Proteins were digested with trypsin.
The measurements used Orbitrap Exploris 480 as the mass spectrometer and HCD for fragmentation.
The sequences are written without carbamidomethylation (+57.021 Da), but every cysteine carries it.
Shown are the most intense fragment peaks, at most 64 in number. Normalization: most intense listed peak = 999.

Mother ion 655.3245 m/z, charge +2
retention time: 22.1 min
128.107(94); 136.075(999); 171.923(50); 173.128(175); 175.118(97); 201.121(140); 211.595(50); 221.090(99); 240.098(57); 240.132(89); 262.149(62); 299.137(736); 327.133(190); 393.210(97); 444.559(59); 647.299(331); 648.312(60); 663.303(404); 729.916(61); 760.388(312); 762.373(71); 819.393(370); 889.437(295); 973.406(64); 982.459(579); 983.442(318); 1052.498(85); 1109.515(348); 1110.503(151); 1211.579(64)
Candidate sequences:
- VTGYELGQTADR, 99%
PTMs: none
Mass error: +2.6 ppm
Explained intensity: 46%
Bond coverage: 6 of 11
Stretches of unproven order: V1-T2, G7-D11
Annotated peaks:
136.075  imm. Y
1109.515  y10
647.299  y6
760.388  y7
889.437  y8
173.128  a2
201.121  b2
221.090  internal GY
175.118  y1
240.132  b3-18
1052.498  y9